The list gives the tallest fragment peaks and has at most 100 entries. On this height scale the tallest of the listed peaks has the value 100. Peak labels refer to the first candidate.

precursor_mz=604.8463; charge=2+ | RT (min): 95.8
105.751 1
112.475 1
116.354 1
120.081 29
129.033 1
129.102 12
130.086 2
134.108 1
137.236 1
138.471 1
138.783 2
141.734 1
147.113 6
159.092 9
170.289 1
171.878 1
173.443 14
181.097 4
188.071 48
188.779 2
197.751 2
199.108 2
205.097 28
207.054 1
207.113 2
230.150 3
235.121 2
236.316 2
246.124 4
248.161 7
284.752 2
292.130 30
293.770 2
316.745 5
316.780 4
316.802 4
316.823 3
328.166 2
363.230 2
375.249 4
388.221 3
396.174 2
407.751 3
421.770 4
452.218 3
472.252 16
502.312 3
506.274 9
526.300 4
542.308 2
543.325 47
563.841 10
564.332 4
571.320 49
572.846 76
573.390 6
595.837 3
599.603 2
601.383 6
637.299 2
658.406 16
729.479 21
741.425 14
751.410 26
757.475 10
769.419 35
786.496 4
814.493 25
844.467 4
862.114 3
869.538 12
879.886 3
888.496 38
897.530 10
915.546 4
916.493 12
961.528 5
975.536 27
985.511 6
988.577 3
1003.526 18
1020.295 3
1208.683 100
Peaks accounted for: 147.113 -> y1 +K; 248.161 -> y2 +T; 452.218 -> y4 +GM(ox); 502.312 -> b4; 601.383 -> b5 +V; 658.406 -> b6 +G; 757.475 -> b7 +V; 814.493 -> b8 +G; 407.751 -> b8²⁺; 961.528 -> b9 +M(ox); 129.102 -> y1-H2O; 130.086 -> y1-NH3; 230.150 -> y2-H2O; 388.221 -> y4-CH4SO; 897.530 -> b9-CH4SO; 375.249 -> a3; 573.390 -> a5; 729.479 -> a7; 786.496 -> a8; 572.846 -> prec-CH4SO²⁺; 595.837 -> prec-H2O²⁺; 1208.683 -> prec; 120.081 -> imm F
Candidate: RVFVVGVGM(ox)TK
Match confidence: 90%
Also possible: none in contention
Molecular formula: C54H93N15O14S | Calculated monoisotopic mass: 1207.6747 Da | Explained intensity: 39% | Cleavages seen: 7 of 10 | Residues whose order the peaks leave open: R1-V4
Probable co-eluting peptide: REVSVPTFSW [z=2] - 205.097 -> y1; 292.130 -> y2; 472.252 -> b4; 571.320 -> b5; 637.299 -> y5; 769.419 -> b7; 916.493 -> b8; 1003.526 -> b9

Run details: Species of origin: Homo sapiens. HLA class I immunopeptidome of a patient-derived epithelioid mesothelioma cell line, explored to find candidate tumor antigens (cancer testis antigens, endogenous retrovirus-derived and modified peptides) for vaccines. HLA-I peptides were immunoprecipitated from one cell line and fractionated into 10 pooled RP-HPLC fractions, each analysed by LC-MS/MS. Was there a digestion step? No, the peptides were measured without protease treatment. The spectra were recorded on Orbitrap Fusion.